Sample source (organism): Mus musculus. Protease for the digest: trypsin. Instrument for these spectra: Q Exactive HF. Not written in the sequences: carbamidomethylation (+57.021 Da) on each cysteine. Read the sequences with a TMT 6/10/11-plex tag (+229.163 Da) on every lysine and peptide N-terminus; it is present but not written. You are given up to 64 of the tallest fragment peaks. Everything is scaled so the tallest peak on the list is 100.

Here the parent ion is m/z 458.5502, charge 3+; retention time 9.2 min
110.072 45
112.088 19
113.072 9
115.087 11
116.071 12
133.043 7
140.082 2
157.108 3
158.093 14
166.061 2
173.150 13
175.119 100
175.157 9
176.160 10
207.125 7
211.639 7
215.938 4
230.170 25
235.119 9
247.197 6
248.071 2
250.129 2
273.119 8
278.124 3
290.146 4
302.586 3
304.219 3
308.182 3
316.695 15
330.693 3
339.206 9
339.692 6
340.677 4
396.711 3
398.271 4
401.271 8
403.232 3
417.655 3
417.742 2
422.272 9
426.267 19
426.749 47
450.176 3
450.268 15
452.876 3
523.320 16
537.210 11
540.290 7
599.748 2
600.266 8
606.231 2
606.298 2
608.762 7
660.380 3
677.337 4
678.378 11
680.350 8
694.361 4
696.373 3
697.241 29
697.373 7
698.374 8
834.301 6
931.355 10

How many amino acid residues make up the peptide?
The peptide is 9 residues long.

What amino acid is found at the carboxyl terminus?
Arginine, symbol R.

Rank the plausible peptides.
GRPHCSCDR
How sure: 99%
Lower-ranked matches: none close

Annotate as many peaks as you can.
imm(H) (110.072), imm(R-NH3) (112.088), imm(C(cam)) (133.043), y1-H2O (157.108), y1-NH3 (158.093), y1 (175.119), internal PH-CO (207.125), cleaved tag (230.170), internal PH (235.119), internal CS (248.071), y2-NH3 (273.119), y2 (290.146), b4-NH3^2+ (330.693), b4^2+ (339.206), y6^2+ (417.655), b2-NH3 (426.267), y3 (450.176), parent-NH3^3+ (452.876), b3-NH3 (523.320), y4 (537.210), b8^2+ (600.266), b4-NH3 (660.380), y5 (697.241), y6 (834.301), y7 (931.355)

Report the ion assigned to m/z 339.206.
That's b4^2+ at m/z 339.206, in other words the first 4 residues (GRPH), charge 2+.

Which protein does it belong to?
Agrin (Agrn, A2ASQ1), residues 305 to 313.